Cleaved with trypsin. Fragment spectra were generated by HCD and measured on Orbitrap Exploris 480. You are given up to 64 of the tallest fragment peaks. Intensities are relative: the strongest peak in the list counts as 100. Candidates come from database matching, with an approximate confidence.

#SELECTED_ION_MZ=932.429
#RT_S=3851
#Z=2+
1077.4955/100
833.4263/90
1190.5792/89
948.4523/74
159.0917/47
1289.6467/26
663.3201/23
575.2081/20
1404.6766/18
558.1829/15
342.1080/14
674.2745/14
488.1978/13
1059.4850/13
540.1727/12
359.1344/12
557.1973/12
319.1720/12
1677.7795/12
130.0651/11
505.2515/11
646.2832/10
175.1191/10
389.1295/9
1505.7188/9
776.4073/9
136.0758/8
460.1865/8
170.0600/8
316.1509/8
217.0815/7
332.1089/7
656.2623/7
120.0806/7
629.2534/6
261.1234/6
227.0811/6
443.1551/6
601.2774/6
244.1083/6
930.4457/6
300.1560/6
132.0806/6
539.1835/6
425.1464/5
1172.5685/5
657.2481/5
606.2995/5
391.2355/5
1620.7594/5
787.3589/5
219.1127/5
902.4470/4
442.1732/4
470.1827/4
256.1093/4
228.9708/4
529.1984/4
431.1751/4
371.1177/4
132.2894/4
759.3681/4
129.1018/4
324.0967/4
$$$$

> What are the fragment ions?
y1+ at 175.1191, y3+ at 319.1720, y4+ at 505.2515, y5+ at 606.2995, y6+ at 663.3201, y7+ at 776.4073, y8+ at 833.4263, y9+ at 948.4523, y10+ at 1077.4955, y11+ at 1190.5792, y12+ at 1289.6467, y13+ at 1404.6766, y14+ at 1505.7188, y15+ at 1620.7594, y16+ at 1677.7795, b2+ at 244.1083, b3+ at 359.1344, b4+ at 460.1865, b5+ at 575.2081, b6+ at 674.2745, b7+ at 787.3589, y9-H2O+ at 930.4457, y10-H2O+ at 1059.4850, y11-H2O+ at 1172.5685, b4-H2O+ at 442.1732, b5-H2O+ at 557.1973, b6-H2O+ at 656.2623, a6+ at 646.2832, a7+ at 759.3681, internal DT at 217.0815, internal TDV at 316.1509, internal DTD at 332.1089, internal GDTD at 389.1295, internal DTDV at 431.1751, immonium W at 159.0917

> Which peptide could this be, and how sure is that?
WGDTDVIEDGIGTWGSR, 99%

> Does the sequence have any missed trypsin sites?
Missed sites: 0.

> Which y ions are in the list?
y1, y3, y4, y5, y6, y7, y8, y9, y10, y11, y12, y13, y14, y15 and y16.

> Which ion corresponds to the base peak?
At m/z 1077.4955: y10+, corresponding to the last 10 residues (EDGIGTWGSR), charge 1+.